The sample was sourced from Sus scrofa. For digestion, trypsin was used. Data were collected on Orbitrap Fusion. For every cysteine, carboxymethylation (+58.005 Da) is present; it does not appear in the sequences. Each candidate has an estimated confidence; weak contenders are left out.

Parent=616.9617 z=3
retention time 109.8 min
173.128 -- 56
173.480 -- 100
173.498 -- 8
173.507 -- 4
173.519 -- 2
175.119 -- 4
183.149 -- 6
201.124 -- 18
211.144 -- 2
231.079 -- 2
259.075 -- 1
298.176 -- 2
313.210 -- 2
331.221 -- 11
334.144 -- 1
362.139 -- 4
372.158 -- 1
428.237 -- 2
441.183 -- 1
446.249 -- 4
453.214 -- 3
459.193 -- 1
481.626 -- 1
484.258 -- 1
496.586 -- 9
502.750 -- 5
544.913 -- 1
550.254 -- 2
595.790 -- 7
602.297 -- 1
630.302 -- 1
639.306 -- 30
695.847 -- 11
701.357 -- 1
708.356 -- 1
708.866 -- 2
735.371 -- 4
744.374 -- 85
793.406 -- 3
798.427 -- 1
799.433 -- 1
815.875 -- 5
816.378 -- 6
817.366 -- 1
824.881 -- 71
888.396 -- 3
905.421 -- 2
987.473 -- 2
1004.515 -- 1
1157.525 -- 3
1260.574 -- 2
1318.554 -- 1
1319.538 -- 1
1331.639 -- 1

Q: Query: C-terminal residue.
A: Arginine, symbol R.

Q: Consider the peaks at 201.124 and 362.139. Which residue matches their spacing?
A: It works out to 161.015, which fits cysteine (C) with carboxymethylation (residue mass 161.015).

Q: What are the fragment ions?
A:
* 175.119 = y1 +R
* 331.221 = y2 +R
* 446.249 = y3 +D
* 905.421 = y7
* 453.214 = y7(2+)
* 502.750 = y8(2+) +V
* 595.790 = y9(2+) +W
* 639.306 = y10(2+) +S
* 695.847 = y11(2+) +I
* 744.374 = y12(2+) +P
* 496.586 = y12(3+)
* 824.881 = y13(2+) +C
* 550.254 = y13(3+)
* 201.124 = b2 +SL
* 362.139 = b3 +C
* 459.193 = b4 +P
* 313.210 = y2-H2O
* 428.237 = y3-H2O
* 888.396 = y7-NH3
* 987.473 = y8-NH3
* 1260.574 = y10-NH3
* 630.302 = y10-H2O(2+)
* 735.371 = y12-H2O(2+)
* 815.875 = y13-H2O(2+)
* 441.183 = b4-H2O
* 173.128 = a2
* 334.144 = a3
* 183.149 = internal-PI-CO
* 211.144 = internal-PI
* 231.079 = internal-CP-CO
* 259.075 = internal-CP
* 298.176 = internal-PIS
* 372.158 = internal-LCP
* 484.258 = internal-PISW
* 816.378 = y13-H2O(2+) M+1

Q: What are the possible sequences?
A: SLCPISWVSAWDDRR
Match confidence: 99%